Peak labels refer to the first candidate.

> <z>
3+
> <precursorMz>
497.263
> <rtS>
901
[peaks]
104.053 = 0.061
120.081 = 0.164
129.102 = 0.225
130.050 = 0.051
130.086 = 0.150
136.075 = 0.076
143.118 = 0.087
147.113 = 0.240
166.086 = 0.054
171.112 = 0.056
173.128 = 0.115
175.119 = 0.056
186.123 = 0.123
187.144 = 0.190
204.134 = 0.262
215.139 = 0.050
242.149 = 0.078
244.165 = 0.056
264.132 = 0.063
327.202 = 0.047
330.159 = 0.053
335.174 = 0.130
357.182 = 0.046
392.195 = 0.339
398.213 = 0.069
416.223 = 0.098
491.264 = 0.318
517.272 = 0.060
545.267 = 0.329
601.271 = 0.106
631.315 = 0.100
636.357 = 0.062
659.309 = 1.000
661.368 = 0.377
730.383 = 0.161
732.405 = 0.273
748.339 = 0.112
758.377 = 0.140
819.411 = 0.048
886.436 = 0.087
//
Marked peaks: 104.05 (immonium M), 129.10 (y1-H2O), 130.09 (y1-NH3), 143.12 (int. VA-CO), 147.11 (y1), 171.11 (int. VA), 186.12 (y2-H2O), 204.13 (y2), 242.15 (int. AGI), 264.13 (b5-H2O 2+), 327.20 (int. GIVG), 330.16 (b6 2+), 335.17 (y3), 392.20 (y4), 398.21 (b4-H2O), 416.22 (b4), 491.26 (y5), 517.27 (a5), 545.27 (b5), 631.32 (a6), 659.31 (b6), 661.37 (y7), 730.38 (a7), 732.41 (y8), 758.38 (b7), 886.44 (b9)
Top hit: RASTENVAGIVGMGK (99%)
Modifications: none
Molecular formula: C61H108N20O21S
Calculated monoisotopic mass: 1488.7719 Da
Matched intensity: 81%
Bond coverage: 11 of 14
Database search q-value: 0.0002
Protein match: Cysteine desulfurase IscS (iscS, A3DDC6)
Residues the ladder does not order: R1-T4

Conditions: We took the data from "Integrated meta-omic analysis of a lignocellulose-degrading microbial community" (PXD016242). Recorded for this sample: organism: SEM1b microbial consortium (Ruminiclostridium thermocellum, Coprothermobacter proteolyticus, Methanothermobacter thermautotrophicus and others); material: cells from culture; medium: spruce cellulose medium; time: 18 h. Protease for the digest: trypsin. The spectra come from Q Exactive, and fragmentation was by HCD.